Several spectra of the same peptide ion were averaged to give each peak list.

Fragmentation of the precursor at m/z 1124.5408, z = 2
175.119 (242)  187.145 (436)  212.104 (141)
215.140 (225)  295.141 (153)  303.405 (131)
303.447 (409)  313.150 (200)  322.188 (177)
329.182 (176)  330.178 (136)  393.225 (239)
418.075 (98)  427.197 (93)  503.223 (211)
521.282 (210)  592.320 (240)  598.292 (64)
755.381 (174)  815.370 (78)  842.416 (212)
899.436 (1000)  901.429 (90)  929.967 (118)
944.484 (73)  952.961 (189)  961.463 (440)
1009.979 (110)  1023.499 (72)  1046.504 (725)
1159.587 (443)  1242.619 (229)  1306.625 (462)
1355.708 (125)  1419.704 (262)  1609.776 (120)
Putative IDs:
  TIN(deam)PTN(deam)WLM(ox)LFGSYAQAFR | 0.99
PTMs: deamidation on N3, deamidation on N6 and oxidation on M9
Elemental formula: C104H150N24O30S
Backbone bonds with an ion: 13 of 18
Stretches of unproven order: T1-I2, N3-W7
Annotation: y1 (175.119); a2 (187.145); b2 (215.140); y2 (322.188); y3 (393.225); y4 (521.282); y5 (592.320); y6 (755.381); y7 (842.416); y8 (899.436); y9 (1046.504); y10 (1159.587); y11-64 (1242.619); y11 (1306.625); y12-64 (1355.708); y12 (1419.704)

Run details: Sample origin: Escherichia coli. The experiment used HCD for fragmentation.